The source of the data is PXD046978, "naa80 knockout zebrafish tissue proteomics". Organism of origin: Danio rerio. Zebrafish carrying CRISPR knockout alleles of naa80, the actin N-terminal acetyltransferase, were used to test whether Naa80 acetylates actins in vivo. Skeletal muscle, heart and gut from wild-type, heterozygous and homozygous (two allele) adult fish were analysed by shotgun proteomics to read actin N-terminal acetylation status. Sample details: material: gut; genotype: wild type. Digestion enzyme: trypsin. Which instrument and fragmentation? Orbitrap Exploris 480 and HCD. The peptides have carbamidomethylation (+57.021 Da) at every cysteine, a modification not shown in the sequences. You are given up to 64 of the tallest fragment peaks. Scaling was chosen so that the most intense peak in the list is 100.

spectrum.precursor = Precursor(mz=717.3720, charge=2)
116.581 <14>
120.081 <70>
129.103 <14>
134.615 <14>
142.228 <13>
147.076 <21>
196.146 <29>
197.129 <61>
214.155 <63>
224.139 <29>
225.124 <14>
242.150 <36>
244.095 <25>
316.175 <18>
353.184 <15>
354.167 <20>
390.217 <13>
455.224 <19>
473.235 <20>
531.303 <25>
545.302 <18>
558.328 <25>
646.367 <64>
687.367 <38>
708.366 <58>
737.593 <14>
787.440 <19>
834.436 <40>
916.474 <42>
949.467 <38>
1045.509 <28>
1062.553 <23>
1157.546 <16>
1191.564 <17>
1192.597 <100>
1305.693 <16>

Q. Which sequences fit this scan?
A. QIFEEEIRELQ
Match confidence: 99%

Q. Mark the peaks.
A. 147.076 y(1), 545.302 y(4), 787.440 y(6), 916.474 y(7), 1045.509 y(8), 1192.597 y(9), 1305.693 y(10), 242.150 b(2), 224.139 b(2)-H2O, 225.124 b(2)-NH3, 1157.546 b(9)-NH3, 214.155 a(2), 708.366 precursor-H2O²⁺, 120.081 imm(F)

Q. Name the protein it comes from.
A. Keratin, type II cytoskeletal 8 (krt8, Q6NWF6), residues 250 to 260.